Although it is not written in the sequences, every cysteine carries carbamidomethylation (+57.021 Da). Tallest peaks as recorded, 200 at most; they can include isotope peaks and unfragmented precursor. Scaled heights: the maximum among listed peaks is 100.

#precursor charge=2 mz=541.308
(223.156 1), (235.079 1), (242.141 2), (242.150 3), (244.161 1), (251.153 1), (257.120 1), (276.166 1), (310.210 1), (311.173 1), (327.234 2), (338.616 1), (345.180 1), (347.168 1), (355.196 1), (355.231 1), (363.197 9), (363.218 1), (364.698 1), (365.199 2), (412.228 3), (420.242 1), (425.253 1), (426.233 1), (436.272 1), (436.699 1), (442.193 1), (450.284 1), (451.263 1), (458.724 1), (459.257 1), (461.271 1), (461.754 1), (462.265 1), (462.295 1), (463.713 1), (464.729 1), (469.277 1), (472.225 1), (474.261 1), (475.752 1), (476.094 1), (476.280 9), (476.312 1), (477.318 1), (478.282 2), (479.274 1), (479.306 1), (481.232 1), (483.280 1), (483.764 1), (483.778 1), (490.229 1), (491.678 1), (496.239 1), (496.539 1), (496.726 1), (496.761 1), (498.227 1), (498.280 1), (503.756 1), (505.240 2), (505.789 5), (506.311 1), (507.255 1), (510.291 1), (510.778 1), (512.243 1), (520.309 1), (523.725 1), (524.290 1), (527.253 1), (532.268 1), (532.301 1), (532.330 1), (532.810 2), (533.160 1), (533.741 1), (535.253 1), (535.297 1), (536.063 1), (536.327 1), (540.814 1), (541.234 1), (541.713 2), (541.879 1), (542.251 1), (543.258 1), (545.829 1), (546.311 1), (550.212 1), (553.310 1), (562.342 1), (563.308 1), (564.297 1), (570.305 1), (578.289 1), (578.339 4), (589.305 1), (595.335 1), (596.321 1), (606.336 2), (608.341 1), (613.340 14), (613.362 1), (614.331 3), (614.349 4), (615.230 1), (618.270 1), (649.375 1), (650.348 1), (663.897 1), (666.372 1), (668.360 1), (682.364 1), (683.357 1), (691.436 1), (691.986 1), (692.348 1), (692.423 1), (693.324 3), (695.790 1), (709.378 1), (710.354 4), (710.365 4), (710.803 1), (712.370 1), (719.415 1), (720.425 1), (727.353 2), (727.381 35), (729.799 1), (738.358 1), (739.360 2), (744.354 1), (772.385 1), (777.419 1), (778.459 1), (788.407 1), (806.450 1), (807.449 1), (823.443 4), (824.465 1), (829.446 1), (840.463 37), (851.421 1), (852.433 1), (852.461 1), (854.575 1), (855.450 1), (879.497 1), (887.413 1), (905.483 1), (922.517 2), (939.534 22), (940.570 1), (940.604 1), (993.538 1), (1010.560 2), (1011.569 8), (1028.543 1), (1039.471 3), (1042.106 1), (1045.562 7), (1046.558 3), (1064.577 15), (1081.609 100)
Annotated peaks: 242.150 = b3+ | 276.166 = y2+ | 355.231 = b4+ | 363.197 = y3+ | 412.228 = y7-NH3++ | 451.263 = b5-H2O+ | 459.257 = y4-NH3+ | 461.754 = y8-NH3++ | 469.277 = b5+ | 476.280 = y4+ | 505.789 = y9++ | 532.301 = precursor-H2O++ | 578.339 = a6+ | 589.305 = b6-NH3+ | 595.335 = y5-H2O+ | 606.336 = b6+ | 613.340 = y5+ | 614.349 = y5+ M+1 | 709.378 = y6-H2O+ | 710.354 = y6-NH3+ | 719.415 = b7+ | 727.381 = y6+ | 778.459 = a8+ | 806.450 = b8+ | 823.443 = y7-NH3+ | 840.463 = y7+ | 939.534 = y8+ | 993.538 = y9-NH3+ | 1081.609 = precursor+
Candidate: AAVLNHLSTR, probability 0.99
PTMs: none
Calculated monoisotopic mass: 1080.6040 Da
Taxon: Caulobacter vibrioides
Order not fixed by the main ion series: T9-R10

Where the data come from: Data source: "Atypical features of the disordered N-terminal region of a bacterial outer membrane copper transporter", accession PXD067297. The sample was taken from Caulobacter vibrioides NA1000. Experimental condition: strain: NA1000; medium: PYE. The protein sample was treated with trypsin for digestion. Measurements were performed with timsTOF Pro as the instrument.